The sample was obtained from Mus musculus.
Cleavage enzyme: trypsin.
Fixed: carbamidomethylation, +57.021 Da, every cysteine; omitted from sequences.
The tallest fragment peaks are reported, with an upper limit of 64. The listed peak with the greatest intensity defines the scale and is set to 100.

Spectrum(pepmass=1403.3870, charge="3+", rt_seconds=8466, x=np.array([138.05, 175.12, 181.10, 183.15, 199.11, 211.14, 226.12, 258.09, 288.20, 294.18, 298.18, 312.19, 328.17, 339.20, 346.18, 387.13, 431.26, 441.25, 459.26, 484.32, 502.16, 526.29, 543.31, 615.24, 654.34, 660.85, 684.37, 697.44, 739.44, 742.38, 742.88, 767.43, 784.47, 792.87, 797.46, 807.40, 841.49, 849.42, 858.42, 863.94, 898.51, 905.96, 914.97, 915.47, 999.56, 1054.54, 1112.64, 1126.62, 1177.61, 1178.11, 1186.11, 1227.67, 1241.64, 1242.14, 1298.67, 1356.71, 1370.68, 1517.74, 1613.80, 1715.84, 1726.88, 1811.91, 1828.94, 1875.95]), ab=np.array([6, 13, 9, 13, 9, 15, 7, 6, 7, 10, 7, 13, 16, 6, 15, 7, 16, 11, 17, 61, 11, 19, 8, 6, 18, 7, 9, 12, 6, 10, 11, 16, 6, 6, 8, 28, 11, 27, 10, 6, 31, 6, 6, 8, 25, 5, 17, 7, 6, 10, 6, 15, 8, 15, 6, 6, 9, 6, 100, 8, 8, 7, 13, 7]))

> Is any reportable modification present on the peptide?
Negative.

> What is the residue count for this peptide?
39 residues.

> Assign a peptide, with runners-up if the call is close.
IPTFPQLLTDGHYMTLPLSLDQLPCEDLTGGSGGVPVLR
Conf.: very high, 99%
Other possibilities: n/a

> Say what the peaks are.
y1 +R at 175.12, y2 +L at 288.20, y4 +PV at 484.32, y7 +GGV at 697.44, y8 +S at 784.47, y9 +G at 841.49, y10 +G at 898.51, y11 +T at 999.56, y12 +L at 1112.64, y13 +D at 1227.67, y14 +E at 1356.71, y16 +PC at 1613.80, y16^2+ at 807.40, y17 +L at 1726.88, y17^2+ at 863.94, b2 +IP at 211.14, b3 +T at 312.19, b4 +F at 459.26, b6 +PQ at 684.37, b7 +L at 797.46, b10 +LTD at 1126.62, b12^2+ +GH at 660.85, b13^2+ +Y at 742.38, b15 +MT at 1715.84, b15^2+ at 858.42, b16 +L at 1828.94, b16^2+ at 914.97, b21^2+ at 1177.61, b22^2+ +Q at 1241.64, b3-18 at 294.18, b4-18 at 441.25, b15-18^2+ at 849.42, b16-17 at 1811.91, b16-18^2+ at 905.96, b19-18^2+ at 1054.54, a2 at 183.15, a4 at 431.26, PT-18 internal at 181.10, PT internal at 199.11, PQ internal at 226.12, PC internal at 258.09, PLS internal at 298.18, PTF-18 internal at 328.17, PQL internal at 339.20, PTF internal at 346.18, PCE internal at 387.13, PCED internal at 502.16, PLSLD internal at 526.29, PLSLDQ internal at 654.34, b13^2+ iso1 at 742.88, b16^2+ iso1 at 915.47, b21^2+ iso1 at 1178.11, b22^2+ iso1 at 1242.14